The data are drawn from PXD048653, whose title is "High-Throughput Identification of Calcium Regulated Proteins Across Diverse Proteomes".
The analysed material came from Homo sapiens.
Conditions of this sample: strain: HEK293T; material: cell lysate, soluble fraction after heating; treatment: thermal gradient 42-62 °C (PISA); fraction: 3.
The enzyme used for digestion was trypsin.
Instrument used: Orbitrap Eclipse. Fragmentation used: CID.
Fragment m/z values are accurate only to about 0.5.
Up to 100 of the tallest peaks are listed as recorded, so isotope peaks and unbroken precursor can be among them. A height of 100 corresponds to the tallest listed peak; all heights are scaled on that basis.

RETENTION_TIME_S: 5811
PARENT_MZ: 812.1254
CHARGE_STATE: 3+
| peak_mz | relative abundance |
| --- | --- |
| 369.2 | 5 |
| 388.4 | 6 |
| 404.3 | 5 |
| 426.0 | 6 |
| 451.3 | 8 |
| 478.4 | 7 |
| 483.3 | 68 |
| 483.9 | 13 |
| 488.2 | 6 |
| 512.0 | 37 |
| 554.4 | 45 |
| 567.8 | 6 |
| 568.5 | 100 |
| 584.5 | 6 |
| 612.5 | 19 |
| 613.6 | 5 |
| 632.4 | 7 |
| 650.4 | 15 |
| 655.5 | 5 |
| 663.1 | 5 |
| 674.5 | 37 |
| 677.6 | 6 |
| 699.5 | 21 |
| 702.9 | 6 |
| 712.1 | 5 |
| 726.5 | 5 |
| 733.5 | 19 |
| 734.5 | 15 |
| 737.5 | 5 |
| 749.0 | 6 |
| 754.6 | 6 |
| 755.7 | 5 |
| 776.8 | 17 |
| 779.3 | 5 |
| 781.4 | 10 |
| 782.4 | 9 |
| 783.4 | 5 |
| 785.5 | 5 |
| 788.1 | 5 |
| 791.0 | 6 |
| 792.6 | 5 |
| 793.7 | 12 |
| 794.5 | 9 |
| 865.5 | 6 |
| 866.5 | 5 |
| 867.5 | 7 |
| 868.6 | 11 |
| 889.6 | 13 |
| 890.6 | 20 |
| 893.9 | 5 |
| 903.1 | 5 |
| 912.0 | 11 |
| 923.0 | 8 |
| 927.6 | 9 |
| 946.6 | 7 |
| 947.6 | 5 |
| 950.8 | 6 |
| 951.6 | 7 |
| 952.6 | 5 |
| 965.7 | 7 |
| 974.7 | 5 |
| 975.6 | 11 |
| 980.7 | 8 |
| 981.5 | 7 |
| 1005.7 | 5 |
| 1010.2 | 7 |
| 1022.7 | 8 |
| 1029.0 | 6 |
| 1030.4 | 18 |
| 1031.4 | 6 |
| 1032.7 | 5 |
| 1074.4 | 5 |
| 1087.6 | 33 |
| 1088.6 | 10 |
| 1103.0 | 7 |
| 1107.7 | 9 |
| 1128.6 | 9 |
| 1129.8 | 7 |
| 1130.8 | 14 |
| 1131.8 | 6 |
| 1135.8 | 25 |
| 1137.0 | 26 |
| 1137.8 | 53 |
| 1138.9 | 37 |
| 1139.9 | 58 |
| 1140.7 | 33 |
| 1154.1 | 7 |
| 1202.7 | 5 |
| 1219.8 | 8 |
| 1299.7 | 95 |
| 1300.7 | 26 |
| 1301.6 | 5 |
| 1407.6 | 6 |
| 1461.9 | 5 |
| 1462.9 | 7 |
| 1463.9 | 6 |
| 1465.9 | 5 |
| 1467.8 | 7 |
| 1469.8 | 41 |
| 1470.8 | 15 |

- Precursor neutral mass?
  By the relation M = (m/z − 1.00728) × 3, M is 2433.354 Da.

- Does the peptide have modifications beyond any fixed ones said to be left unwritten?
  Yes. To report: a TMTpro tag on the N-terminus, a TMTpro tag on K1 and carbamidomethylation on C8.

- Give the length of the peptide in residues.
  A total of 16 residues.

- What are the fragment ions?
  483.3 -> b3^2+ | 512.0 -> b4^2+ | 568.5 -> b5^2+ | 612.5 -> y5 | 613.6 -> y5 M+1 | 650.4 -> y11^2+ | 674.5 -> b7^2+ | 699.5 -> y6 | 737.5 -> b1 | 754.6 -> b8^2+ | 868.6 -> b10^2+ | 912.0 -> b11^2+ | 927.6 -> y8 | 965.7 -> b3 | 1010.2 -> b13^2+ | 1022.7 -> b4 | 1087.6 -> y9 | 1088.6 -> y9 M+1 | 1130.8 -> b15^2+ | 1135.8 -> b5 | 1202.7 -> y10 | 1299.7 -> y11 | 1300.7 -> y11 M+1 | 1469.8 -> y13 | 1470.8 -> y13 M+1

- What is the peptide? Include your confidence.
  [+304.2071]-K[+304.2071]LDGIPDC[+57.0215]DISPVQIR, high, 99%